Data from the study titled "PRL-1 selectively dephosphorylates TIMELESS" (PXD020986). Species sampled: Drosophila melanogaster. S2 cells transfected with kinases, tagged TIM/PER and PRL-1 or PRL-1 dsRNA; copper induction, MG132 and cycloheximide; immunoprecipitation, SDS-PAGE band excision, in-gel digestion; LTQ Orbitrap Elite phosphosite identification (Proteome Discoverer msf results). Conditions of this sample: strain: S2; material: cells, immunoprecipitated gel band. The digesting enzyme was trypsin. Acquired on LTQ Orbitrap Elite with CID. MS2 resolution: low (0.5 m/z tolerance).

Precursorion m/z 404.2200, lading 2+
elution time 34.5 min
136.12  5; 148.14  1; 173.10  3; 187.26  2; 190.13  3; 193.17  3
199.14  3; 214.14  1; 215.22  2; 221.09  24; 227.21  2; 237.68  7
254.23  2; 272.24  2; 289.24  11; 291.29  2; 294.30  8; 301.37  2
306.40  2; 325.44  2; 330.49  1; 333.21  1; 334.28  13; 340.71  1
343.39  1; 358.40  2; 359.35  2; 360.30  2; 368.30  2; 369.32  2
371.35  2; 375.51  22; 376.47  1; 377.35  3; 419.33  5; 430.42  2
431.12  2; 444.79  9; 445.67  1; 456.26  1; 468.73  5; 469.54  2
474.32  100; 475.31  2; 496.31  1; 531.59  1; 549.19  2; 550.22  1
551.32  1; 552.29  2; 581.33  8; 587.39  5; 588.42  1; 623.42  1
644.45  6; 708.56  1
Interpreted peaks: 193.17 is a2, 221.09 is b2, 237.68 is y4++, 294.30 is y5++, 334.28 is b3, 377.35 is y3, 474.32 is y4, 475.31 is y4 M+1, 587.39 is y5, 588.42 is y5 M+1, 644.45 is y6
Likeliest peptide: YGLPTTR
Estimated confidence: 0.98
Modified residues: none
Formula: C36H58N10O11
Monoisotopic mass: 806.4287 Da
Error: -4.0 ppm
Matched intensity: 57%
Cleavages seen: 4 of 6
Species: Drosophila melanogaster
Observed mass: 806.425 Da